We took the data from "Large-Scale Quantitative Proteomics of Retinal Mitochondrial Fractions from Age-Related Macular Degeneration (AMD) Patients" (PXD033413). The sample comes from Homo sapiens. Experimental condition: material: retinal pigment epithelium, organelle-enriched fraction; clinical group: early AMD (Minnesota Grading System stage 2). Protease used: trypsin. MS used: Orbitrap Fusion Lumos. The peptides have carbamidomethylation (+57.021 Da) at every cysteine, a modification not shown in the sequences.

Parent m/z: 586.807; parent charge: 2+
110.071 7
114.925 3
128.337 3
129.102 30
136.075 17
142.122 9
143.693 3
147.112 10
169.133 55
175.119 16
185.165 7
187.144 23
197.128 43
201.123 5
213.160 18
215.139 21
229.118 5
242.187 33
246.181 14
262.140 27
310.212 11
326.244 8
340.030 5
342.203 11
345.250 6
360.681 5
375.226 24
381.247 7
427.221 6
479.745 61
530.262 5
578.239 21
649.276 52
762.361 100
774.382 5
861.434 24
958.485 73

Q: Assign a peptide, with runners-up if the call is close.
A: ITPVLACQDR [0.99]

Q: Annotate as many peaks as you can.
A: y_1 at 175.119, y_4 at 578.239, y_5 at 649.276, y_6 at 762.361, y_7 at 861.434, y_8 at 958.485, y_8^2 at 479.745, y_9^2 at 530.262, b_2 at 215.139, b_2-18 at 197.128, a_2 at 187.144, internal-VL-28 at 185.165, internal-VL at 213.160, internal-PVL at 310.212

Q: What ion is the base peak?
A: It is y_6 at m/z 762.361: the last 6 residues (LACQDR), charge 1+.

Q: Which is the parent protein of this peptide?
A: BBSome complex member BBS7 (BBS7, Q8IWZ6), residues 161 to 170.

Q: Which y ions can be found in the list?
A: y1, y4, y5, y6, y7, y8 and y9.